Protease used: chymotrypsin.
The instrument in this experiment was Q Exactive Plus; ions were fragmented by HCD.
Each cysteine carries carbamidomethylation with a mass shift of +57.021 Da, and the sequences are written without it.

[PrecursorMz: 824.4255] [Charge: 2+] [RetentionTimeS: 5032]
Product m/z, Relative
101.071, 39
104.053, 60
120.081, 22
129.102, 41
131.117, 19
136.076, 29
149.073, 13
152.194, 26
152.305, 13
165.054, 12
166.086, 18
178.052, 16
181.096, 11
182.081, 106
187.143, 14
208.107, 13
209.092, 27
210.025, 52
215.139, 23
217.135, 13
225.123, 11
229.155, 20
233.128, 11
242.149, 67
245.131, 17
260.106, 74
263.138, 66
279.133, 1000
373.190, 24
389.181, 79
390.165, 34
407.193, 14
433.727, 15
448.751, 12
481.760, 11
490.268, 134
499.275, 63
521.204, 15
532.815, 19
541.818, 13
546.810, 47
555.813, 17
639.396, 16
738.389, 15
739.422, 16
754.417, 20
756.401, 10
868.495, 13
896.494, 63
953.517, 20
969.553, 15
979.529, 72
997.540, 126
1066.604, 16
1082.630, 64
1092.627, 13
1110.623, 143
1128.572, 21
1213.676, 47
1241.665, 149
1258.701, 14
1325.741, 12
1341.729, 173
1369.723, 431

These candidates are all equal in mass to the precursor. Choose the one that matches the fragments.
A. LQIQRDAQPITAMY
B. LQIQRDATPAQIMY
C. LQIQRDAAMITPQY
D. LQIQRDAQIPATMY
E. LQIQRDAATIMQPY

LQIQRDAATIMQPY, listed as E.

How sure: high, 99%
Explained peaks: 182.08 y1, 279.13 y2, 407.19 y3, 242.15 b2, 639.40 b5, 754.42 b6, 896.49 b8, 448.75 b8++, 997.54 b9, 499.28 b9++, 1110.62 b10, 555.81 b10++, 1241.67 b11, 1369.72 b12, 389.18 y3-H2O, 390.17 y3-NH3, 521.20 y4-NH3, 225.12 b2-NH3, 979.53 b9-H2O, 490.27 b9-H2O++, 546.81 b10-H2O++, 868.50 a8, 1082.63 a10, 1213.68 a11, 1341.73 a12, 187.14 int(TI-CO), 215.14 int(TI), 217.14 int(IM-CO), 245.13 int(IM), 260.11 int(MQ), 373.19 int(IMQ), 101.07 Q immonium, 104.05 M immonium, 136.08 Y immonium